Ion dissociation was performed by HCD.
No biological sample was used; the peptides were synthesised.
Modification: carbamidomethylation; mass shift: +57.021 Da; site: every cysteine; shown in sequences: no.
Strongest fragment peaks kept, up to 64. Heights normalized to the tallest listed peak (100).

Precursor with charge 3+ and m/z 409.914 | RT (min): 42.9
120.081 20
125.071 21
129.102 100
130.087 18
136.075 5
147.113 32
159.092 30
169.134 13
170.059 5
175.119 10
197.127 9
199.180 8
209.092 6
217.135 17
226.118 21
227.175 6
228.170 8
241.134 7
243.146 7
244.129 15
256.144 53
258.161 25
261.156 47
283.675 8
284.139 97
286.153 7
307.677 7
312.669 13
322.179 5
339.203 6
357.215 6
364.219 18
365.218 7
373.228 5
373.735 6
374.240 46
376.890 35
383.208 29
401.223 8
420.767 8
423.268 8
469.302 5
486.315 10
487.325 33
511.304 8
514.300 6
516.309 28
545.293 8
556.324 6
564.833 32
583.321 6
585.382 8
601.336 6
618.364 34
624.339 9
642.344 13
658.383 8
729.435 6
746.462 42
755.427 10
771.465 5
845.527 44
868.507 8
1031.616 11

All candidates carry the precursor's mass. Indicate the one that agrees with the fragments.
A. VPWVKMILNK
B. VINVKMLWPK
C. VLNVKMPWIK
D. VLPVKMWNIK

A: VPWVKMILNK. Ion types: b and y; matched: 14 for A, 2 for B, 2 for C and 3 for D.

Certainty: 0.99
Peak annotations: y1-H2O (129.102), internal PW (284.139), internal PW-CO (256.144), y2 (261.156), y3 (374.240), y7 (845.527), y6 (746.462), y9³⁺ (376.890), y5 (618.364), y4 (487.325), y9²⁺ (564.833), y1 (147.113), immonium W (159.092), b3 (383.208), y8²⁺ (516.309), internal WV-CO (258.161), y1-NH3 (130.087), y2-NH3 (244.129), internal PWVKM (642.344), a2 (169.134), y8 (1031.616), internal PWVKMI (755.427), b2 (197.127), y7²⁺ (423.268), internal WVKM (545.293), internal VK (228.170), internal PWVK (511.304), internal IL-CO (199.180), internal WV (286.153), y6-NH3²⁺ (365.218), y2-H2O (243.146), internal IL (227.175), y6²⁺ (373.735), y3-NH3 (357.215), y5-NH3 (601.336), y9-NH3²⁺ (556.324), y6-NH3 (729.435), internal KMI (373.228)